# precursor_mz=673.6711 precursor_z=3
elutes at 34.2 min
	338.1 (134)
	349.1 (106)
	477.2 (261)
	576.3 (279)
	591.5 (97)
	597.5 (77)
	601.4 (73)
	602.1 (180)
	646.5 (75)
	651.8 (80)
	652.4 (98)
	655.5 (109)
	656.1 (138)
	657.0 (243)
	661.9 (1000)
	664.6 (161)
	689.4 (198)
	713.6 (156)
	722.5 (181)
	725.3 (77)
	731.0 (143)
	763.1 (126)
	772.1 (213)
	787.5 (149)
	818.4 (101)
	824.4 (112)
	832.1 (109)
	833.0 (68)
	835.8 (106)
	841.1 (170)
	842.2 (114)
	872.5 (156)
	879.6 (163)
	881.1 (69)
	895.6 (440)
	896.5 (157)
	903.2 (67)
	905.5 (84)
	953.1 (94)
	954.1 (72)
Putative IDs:
  EELNKEVASNSELVQSSR (prob. 99%)
Chemical formula: C82H139N25O34
Precursor error: -0.1 ppm
Explained intensity: 42%
Bond coverage: 8 of 17
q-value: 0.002
Measured neutral mass: 2017.991 Da
Peptide ends: one end was not made by the enzyme
Order taken from the database: L3-N10, S17-R18
Fragment assignments:
895.6  b8-H2O
576.3  y5
477.2  y4
657.0  b12-H2O^2+
772.1  b14^2+
689.4  y6
722.5  b13^2+
879.6  b16^2+
824.4  y15^2+ or b7-H2O
835.8  b15^2+
349.1  y3
818.4  y7
905.5  y8
725.3  b6-H2O
601.4  b11^2+
881.1  y16^2+

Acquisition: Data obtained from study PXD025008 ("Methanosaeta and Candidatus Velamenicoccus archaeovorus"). Conditions of this sample: run type: fraction series; organism: Methanosaeta and Candidatus Velamenicoccus archaeovorus (enrichment culture); material: cells; medium: methanogenic medium with limonene as carbon source; fraction: gel slice 01. The sample was digested using trypsin. Instrument = LTQ Orbitrap Velos; fragmentation = CID. MS2 resolution: low (0.5 m/z tolerance).